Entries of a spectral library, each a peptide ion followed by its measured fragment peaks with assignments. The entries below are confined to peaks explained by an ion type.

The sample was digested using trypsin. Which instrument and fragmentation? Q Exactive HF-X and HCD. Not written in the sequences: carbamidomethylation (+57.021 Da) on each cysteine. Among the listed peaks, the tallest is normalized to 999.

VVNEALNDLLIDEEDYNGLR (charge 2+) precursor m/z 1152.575
244.094 245 internal NE
315.130 481 internal NEA
343.161 165 internal VNE
345.223 151 y(3)
414.196 201 internal VNEA
428.213 141 internal NEAL
442.230 169 b(4)
513.268 273 b(5)
622.326 352 y(5)
866.397 274 y(7)
995.440 358 y(8)
1110.469 999 y(9)
1223.550 926 y(10)
1336.634 611 y(11)
1449.712 412 y(12)
1564.753 235 y(13)
1661.751 163 y(14)-NH3
1678.773 563 y(14)
1791.859 372 y(15)
Confidence: 99%

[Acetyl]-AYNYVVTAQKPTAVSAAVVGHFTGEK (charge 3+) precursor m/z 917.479
242.150 244 internal AAV
277.119 270 b(2)
391.160 849 b(3)
434.224 196 y(4)
526.227 165 a(4)
554.220 999 b(4)
581.287 174 y(5)
653.291 506 b(5)
752.362 209 b(6)
775.369 536 y(7)
874.453 561 y(8)
906.426 211 b(8)-H2O
973.498 282 y(9)
1000.029 359 y(20)^2+
1044.537 297 y(10)
1049.561 508 y(21)^2+
1099.095 288 y(22)^2+
1115.587 213 y(11)
1202.597 344 y(12)
1301.674 196 y(13)
1570.826 701 y(16)
Confidence: 99%